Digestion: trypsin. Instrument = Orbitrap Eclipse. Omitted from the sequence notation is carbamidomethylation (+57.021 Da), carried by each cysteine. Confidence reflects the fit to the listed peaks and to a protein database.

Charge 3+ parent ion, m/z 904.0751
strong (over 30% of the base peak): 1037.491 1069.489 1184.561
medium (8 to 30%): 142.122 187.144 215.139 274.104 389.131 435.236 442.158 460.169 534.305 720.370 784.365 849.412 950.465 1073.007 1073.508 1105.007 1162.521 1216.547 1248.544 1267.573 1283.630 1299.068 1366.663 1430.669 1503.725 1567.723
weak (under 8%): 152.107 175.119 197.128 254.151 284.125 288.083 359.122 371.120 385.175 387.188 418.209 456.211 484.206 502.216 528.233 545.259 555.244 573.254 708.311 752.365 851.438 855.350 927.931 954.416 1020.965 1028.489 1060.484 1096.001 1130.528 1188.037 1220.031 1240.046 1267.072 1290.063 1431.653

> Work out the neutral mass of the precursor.
That works out to 2709.203 Da: (m/z − 1.00728) × 3.

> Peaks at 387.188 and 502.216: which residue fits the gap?
The peaks are 115.028 apart, matching aspartate (D) with residue mass 115.027.

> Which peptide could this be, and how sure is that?
* ITGDDAPGETWHM(+15.99)VFSTEGEVPYR (prob. 99%)

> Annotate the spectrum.
175.12 is y(1), 187.14 is a(2), 197.13 is b(2)-H2O, 215.14 is b(2), 254.15 is b(3)-H2O, 274.10 is internal TGD, 284.13 is internal DAP, 288.08 is internal GDD, 359.12 is internal GDDA, 385.18 is internal PGET, 387.19 is b(4), 389.13 is internal TGDD, 418.21 is y(3)-NH3, 435.24 is y(3), 484.21 is b(5)-H2O, 502.22 is b(5), 534.31 is y(4), 545.26 is a(6), 555.24 is b(6)-H2O, 573.25 is b(6), 708.31 is internal PGETWH, 720.37 is y(6), 752.37 is y(13)-CH4SO^2, 784.37 is y(13)^2, 849.41 is y(7), 927.93 is y(15)^2, 950.47 is y(8), 1020.97 is y(17)^2, 1037.49 is y(9), 1060.48 is y(18)-H2O^2, 1069.49 is y(18)^2, 1073.01 is y(19)-CH4SO^2, 1073.51 is y(19)-CH4SO^2 M+1, 1096.00 is y(19)-H2O^2, 1105.01 is y(19)^2, 1130.53 is y(20)-CH4SO^2, 1162.52 is y(20)^2, 1184.56 is y(10), 1188.04 is y(21)-CH4SO^2, 1216.55 is y(22)-CH4SO^2, 1220.03 is y(21)^2, 1248.54 is y(22)^2, 1267.07 is y(23)-CH4SO^2, 1267.57 is y(23)-CH4SO^2 M+1, 1283.63 is y(11), 1290.06 is y(23)-H2O^2, 1299.07 is y(23)^2, 1366.66 is y(12)-CH4SO, 1430.67 is y(12), 1503.73 is y(13)-CH4SO, 1567.72 is y(13)

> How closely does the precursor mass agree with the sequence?
Since the calculated m/z is 904.0745, the error works out to +0.7 ppm.